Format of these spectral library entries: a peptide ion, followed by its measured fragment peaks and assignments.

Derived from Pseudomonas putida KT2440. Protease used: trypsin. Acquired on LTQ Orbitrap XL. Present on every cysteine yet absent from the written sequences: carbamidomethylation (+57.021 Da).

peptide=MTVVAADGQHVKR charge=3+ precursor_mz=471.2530
104.053: 29.7 "Imm-M",
110.071: 18.4 "Imm-H",
129.102: 23.5,
160.078: 41.8,
171.149: 22.8 "int(VV-28)",
173.128: 18.2 "int(TV-28)",
175.119: 23.8 "y1",
199.143: 5.2 "int(VV)",
201.123: 21.4 "int(TV)",
205.100: 32.3 "a2",
215.084: 40.3 "b2-18",
233.096: 18.4 "b2",
314.152: 17.9 "b3-18",
362.714: 19.3 "y6^2",
380.180: 61.9,
420.228: 5.2 "y7^2",
455.745: 21.2 "y8^2",
491.265: 100.0 "y9^2",
540.797: 65.5 "y10^2",
590.331: 17.9 "y11^2",
622.287: 10.8,
724.417: 11.0 "y6",
839.441: 4.8 "y7",
910.480: 10.8 "y8",
981.520: 27.0 "y9"
Estimated probability: 0.99